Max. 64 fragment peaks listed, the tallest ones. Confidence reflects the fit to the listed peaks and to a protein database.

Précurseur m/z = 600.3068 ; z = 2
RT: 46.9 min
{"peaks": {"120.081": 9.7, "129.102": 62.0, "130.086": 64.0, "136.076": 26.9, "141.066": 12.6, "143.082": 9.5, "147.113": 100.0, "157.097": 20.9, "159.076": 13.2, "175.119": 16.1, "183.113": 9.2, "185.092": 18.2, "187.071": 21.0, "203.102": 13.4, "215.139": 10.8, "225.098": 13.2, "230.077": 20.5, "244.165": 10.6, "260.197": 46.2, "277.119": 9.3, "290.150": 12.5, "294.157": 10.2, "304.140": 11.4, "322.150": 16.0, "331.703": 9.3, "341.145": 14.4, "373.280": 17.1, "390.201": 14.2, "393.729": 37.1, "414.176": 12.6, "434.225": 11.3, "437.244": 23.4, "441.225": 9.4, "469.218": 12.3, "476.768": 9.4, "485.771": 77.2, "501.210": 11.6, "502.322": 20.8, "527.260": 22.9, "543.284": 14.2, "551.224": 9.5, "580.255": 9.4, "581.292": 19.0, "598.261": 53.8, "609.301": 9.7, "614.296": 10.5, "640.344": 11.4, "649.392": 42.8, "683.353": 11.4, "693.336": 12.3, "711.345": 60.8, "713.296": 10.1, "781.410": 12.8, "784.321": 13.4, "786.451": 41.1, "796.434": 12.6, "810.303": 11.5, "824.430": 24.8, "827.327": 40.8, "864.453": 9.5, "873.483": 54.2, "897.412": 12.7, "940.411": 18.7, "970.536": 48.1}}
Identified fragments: y1+ +K = 147.113, y2+ +L = 260.197, y3+ +L = 373.280, y4+ +E = 502.322, y5+ +F = 649.392, y6+ +H = 786.451, y6++ = 393.729, y7+ +S = 873.483, y7++ = 437.244, y8+ +P = 970.536, y8++ = 485.771, y9++ +D = 543.284, b2+ +[Carbamyl]-AD = 230.077, b5+ +PSH = 551.224, b7+ +FE = 827.327, b8+ +L = 940.411, y1-H2O+ = 129.102, y1-NH3+ = 130.086, y8-H2O++ = 476.768, PS-CO internal = 157.097, PS internal = 185.092, SH internal = 225.098, FE internal = 277.119, PSH-H2O internal = 304.140, PSH internal = 322.150, FEL internal = 390.201, HFE internal = 414.176, PSHF internal = 469.218, SHFE internal = 501.210, HFEL internal = 527.260, PSHFE internal = 598.261, PSHFEL internal = 711.345, immonium F = 120.081
First choice: [Carbamyl]-ADPSHFELLK (confidence 0.99)
Theoretical neutral mass: 1198.5982 Da; Share of listed intensity explained: 72%; Bonds covered: 9 of 9; Source protein: Ribosomal protein S6 kinase alpha-1 (RPS6KA1, Q15418); Residues the ladder does not order: none

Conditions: Species of origin: Homo sapiens. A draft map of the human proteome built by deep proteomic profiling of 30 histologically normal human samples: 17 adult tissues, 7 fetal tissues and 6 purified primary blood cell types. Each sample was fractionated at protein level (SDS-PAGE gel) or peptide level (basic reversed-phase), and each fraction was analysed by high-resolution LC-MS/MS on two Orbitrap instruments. Sample conditions: clinical group: histologically normal; time: adult; material: monocytes; extract: basic reversed-phase peptide fractionation; method: basic reversed-phase fractionation, LTQ Orbitrap Elite; fraction: 09. Cleaved with trypsin. Tandem mass spectra were obtained by HCD.